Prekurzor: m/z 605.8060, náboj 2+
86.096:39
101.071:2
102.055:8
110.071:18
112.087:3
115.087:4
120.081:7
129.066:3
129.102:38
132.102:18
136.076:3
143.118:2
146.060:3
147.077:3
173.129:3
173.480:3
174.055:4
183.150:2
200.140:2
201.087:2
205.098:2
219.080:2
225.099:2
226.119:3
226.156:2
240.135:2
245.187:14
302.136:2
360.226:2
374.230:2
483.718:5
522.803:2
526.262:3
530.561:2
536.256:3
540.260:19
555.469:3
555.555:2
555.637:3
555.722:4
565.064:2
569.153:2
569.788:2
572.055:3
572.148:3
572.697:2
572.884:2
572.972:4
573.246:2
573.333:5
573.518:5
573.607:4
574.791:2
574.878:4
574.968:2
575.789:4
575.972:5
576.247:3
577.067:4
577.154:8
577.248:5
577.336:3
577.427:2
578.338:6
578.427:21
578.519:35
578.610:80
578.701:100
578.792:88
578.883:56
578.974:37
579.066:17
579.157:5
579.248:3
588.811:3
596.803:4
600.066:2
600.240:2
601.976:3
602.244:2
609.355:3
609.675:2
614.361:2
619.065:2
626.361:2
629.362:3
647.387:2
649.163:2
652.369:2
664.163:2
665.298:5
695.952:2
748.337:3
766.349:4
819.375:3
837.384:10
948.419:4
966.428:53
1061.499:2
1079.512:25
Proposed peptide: KMFEETAELL
Conf.: 99%
Next best: none in contention
Modifications: none
Elemental formula: C54H87N11O18S
Monoisotopic mass: 1209.5951 Da
Precursor mass error: +1.9 ppm
Share of listed intensity explained: 25%
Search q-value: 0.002
Source protein: Centrosomal protein of 44 kDa (CEP44, Q9C0F1)
Residues: 374-383
Protein's organism: Homo sapiens
Neutral mass: 1209.597 Da
Fragment ions:
mz,ion
86.096,Imm-L/I
102.055,Imm-E
120.081,Imm-F
132.102,y1
245.187,y2
302.136,int ETA
374.230,y3
483.718,b8 2+
536.256,b4
540.260,b9 2+
596.803,p-H2O 2+
665.298,b5
748.337,b6-H2O
766.349,b6
819.375,b7-H2O
837.384,b7
948.419,b8-H2O
966.428,b8
1061.499,b9-H2O
1079.512,b9

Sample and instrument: The material is from Homo sapiens. Sample conditions: run type: fraction series; strain: SK-N-MC expressing HLA-A*02:01; material: cells; health: Ewing sarcoma; treatment: interferon gamma; dose: 100 IU/mL; time: 24 h; extract: HLA class I peptides (bb7.2 immunoprecipitation); fraction: 5. Protease digestion: not performed. Note that the data were acquired on Orbitrap Fusion with HCD fragmentation.